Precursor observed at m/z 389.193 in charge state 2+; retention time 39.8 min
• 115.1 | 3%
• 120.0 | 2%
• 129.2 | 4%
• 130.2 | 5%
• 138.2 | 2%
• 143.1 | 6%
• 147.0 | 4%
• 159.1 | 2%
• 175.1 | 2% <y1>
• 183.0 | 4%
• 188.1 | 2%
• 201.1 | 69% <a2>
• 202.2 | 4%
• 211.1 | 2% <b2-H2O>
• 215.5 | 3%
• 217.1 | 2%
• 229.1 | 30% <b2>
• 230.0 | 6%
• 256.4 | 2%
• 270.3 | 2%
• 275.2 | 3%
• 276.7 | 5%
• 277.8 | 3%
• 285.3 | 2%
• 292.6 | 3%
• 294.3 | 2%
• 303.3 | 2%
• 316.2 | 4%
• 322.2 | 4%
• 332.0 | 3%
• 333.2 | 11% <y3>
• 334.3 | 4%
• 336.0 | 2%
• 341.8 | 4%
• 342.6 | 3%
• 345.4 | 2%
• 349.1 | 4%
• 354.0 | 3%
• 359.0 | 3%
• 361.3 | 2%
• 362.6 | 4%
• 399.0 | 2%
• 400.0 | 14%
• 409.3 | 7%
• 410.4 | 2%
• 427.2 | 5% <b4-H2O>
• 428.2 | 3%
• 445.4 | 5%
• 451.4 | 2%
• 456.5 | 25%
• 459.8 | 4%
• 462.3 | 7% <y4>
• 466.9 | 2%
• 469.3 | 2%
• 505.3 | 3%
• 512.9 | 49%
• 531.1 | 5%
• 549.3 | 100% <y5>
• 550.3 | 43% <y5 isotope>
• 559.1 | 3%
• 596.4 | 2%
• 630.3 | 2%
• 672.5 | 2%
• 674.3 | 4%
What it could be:
#1 LDSEASR	45%
#2 EVSTEGR	10%
#3 EVSESAR	5%
The evidence is split between these peptides.
Precursor neutral mass: 776.371 Da

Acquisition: Source species: Sus scrofa domesticus. The digesting enzyme was trypsin. Peptides were fragmented with CID and the spectra were recorded on LTQ Orbitrap Velos. Fragment m/z values are accurate only to about 0.5.